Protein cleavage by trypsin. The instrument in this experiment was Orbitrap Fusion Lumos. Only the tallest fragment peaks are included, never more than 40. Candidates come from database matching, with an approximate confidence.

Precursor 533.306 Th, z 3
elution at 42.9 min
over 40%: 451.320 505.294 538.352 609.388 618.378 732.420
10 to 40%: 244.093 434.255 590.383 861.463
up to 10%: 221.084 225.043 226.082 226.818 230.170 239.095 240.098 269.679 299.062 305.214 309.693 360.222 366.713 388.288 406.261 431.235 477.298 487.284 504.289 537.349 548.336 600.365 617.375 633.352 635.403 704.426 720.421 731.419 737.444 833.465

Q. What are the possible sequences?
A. [TMTpro]-EALNEQASK[TMTpro] [99%]

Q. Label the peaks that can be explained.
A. 226.082 -> internal NE-18, 244.093 -> internal NE, 269.679 -> y2^2, 305.214 -> whole tag, 360.222 -> y4-18^2, 406.261 -> a1, 434.255 -> b1, 451.320 -> y1, 477.298 -> a2, 487.284 -> b2-18, 505.294 -> b2, 538.352 -> y2, 590.383 -> a3, 600.365 -> b3-18, 609.388 -> y3, 618.378 -> b3, 704.426 -> a4, 720.421 -> y4-17, 732.420 -> b4, 737.444 -> y4, 833.465 -> a5, 861.463 -> b5

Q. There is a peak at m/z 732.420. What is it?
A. It is b4 at m/z 732.420: the first 4 residues (EALN), charge 1+.

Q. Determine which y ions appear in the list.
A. y1, y2, y3 and y4.

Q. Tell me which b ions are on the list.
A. b1, b2, b3, b4 and b5.

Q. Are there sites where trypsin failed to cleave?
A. None present.